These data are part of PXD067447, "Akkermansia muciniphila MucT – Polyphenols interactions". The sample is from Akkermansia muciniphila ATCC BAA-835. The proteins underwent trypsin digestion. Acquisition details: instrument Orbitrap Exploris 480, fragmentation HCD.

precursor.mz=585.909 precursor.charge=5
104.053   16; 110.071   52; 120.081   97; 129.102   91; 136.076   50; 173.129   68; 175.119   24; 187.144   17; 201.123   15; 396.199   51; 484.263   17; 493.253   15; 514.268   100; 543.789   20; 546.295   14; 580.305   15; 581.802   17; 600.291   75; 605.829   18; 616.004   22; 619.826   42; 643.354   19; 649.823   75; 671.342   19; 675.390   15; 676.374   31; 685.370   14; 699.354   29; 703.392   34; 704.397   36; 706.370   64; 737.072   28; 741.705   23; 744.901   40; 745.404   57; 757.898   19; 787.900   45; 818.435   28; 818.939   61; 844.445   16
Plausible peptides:
  KVQPLHPDWHLYLVGDGPERGNLER (prob. 90%)
PTMs: none
Formula: C132H201N39O37
Theoretical neutral mass: 2924.5046 Da
Share of listed intensity explained: 41%
Measured neutral mass: 2924.509 Da
Order taken from the database: K1-H6, P7-H10, G15-D16, G17-E24
Assigned peaks:
104.053   16 none; 110.071   52 imm(H); 120.081   97 none; 129.102   91 none; 136.076   50 imm(Y); 173.129   68 none; 175.119   24 y1; 187.144   17 none; 201.123   15 none; 396.199   51 none; 484.263   17 none; 493.253   15 none; 514.268   100 y9²⁺; 543.789   20 none; 546.295   14 none; 580.305   15 none; 581.802   17 none; 600.291   75 y11²⁺; 605.829   18 none; 616.004   22 none; 619.826   42 b10²⁺; 643.354   19 none; 649.823   75 y12²⁺; 671.342   19 none; 675.390   15 none; 676.374   31 b11²⁺; 685.370   14 none; 699.354   29 none; 703.392   34 none; 704.397   36 none; 706.370   64 y13²⁺; 737.072   28 none; 741.705   23 y19³⁺; 744.901   40 none; 745.404   57 none; 757.898   19 b12²⁺; 787.900   45 y14²⁺; 818.435   28 none; 818.939   61 none; 844.445   16 y15²⁺